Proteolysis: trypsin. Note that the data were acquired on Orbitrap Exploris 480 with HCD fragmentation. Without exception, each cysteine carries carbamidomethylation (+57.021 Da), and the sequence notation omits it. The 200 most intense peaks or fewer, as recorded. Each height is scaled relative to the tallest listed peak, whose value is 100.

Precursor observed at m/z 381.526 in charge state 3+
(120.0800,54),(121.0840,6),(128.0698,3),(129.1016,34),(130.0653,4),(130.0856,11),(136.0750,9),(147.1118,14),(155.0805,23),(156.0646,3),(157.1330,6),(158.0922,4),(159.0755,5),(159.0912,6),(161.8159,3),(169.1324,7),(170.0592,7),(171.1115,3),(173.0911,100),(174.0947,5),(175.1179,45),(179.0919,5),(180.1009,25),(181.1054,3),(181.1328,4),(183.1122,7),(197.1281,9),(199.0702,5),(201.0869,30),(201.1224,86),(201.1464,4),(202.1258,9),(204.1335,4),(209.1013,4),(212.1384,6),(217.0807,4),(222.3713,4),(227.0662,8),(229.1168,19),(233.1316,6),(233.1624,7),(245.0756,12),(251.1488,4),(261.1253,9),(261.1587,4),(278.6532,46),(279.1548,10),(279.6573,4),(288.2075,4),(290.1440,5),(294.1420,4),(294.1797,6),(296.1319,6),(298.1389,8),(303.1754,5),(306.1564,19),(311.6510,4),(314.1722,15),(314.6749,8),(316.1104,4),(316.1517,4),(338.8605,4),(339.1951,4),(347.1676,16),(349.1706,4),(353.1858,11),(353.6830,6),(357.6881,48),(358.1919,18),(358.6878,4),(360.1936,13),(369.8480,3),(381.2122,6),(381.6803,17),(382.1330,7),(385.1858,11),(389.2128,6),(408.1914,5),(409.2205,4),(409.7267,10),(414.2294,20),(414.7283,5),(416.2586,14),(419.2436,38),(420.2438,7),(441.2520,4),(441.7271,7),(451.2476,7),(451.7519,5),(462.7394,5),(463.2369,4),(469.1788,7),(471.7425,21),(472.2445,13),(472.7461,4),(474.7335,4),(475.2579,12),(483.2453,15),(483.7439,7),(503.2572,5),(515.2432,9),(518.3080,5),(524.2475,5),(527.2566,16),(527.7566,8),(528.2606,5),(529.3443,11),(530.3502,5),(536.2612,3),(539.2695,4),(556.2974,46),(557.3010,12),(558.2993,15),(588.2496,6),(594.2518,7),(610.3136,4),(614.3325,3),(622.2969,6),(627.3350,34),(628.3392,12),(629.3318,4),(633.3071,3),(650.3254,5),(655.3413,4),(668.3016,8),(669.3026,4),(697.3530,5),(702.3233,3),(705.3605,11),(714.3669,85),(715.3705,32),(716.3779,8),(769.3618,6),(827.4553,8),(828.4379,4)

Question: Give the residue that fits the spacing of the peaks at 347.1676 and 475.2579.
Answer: Taking the difference yields 128.0903, in agreement with lysine (K), residue mass 128.0950.

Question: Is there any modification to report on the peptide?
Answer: Yes, the peptide is modified: oxidation on M2 and oxidation on M5.

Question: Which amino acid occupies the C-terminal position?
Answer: That is arginine (R).

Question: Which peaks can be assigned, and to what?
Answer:
175.1179  y1
290.1440  y2
347.1676  y3
475.2579  y4
622.2969  y5
311.6510  y5++
769.3618  y6
385.1858  y6++
441.7271  y7++
515.2432  y8++
261.1253  b2
158.0922  y1-NH3
558.2993  y5-CH4SO
705.3605  y6-CH4SO
353.1858  y6-CH4SO++
409.7267  y7-CH4SO++
483.2453  y8-CH4SO++
197.1281  b2-CH4SO
233.1316  a2
360.1936  precursor-CH4SO+++
120.0800  F immonium
121.0840  F immonium isotope
483.7439  y8-CH4SO++ isotope

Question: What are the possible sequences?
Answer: LM[Oxidation]LFM[Oxidation]KGDR
Posterior probability: 0.99

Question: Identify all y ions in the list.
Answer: y1, y2, y3, y4, y5, y6, y7 and y8.

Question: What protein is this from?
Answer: Glutaredoxin 3 (glrx-3, H2KZJ5), residues 256 to 264.

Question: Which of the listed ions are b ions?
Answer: b2.